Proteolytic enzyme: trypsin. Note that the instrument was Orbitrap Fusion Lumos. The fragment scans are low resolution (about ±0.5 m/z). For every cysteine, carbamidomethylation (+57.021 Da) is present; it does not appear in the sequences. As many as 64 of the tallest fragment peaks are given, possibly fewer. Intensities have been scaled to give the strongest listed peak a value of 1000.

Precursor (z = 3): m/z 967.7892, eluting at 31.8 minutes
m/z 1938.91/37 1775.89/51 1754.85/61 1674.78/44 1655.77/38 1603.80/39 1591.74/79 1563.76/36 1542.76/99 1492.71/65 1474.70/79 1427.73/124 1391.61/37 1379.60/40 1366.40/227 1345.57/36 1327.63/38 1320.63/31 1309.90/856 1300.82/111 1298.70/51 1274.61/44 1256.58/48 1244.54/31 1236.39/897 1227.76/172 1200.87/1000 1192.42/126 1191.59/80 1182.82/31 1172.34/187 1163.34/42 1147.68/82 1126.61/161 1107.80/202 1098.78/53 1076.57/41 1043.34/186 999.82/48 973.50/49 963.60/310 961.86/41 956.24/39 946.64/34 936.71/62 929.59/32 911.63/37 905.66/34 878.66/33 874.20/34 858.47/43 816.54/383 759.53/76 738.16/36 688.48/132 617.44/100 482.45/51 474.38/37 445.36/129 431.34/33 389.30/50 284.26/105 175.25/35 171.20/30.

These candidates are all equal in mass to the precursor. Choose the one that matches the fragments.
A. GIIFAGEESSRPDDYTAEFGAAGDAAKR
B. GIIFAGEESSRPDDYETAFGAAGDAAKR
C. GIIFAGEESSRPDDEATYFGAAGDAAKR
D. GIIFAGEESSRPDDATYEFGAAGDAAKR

C, peptide GIIFAGEESSRPDDEATYFGAAGDAAKR.

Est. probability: 0.99
Ion assignments:
ion	m/z
y1	175.25
y4	445.36
y6	617.44
y8	759.53
y9	816.54
y10	963.60
y10++	482.45
y11	1126.61
y13	1298.70
y14	1427.73
y15	1542.76
y17	1754.85
y18++	956.24
y19++	999.82
y20++	1043.34
y22++	1172.34
y23++	1200.87
y24++	1236.39
y25++	1309.90
y26++	1366.40
b2	171.20
b3	284.26
b4	431.34
b11	1147.68
b14	1474.70
b14++	738.16
b15	1603.80
b16	1674.78
b17	1775.89
b18	1938.91
y10-NH3	946.64
y23-H2O++	1191.59
y23-NH3++	1192.42
b10-H2O	973.50
a5	474.38
y7 or b7	688.48
y21++ or b21++	1107.80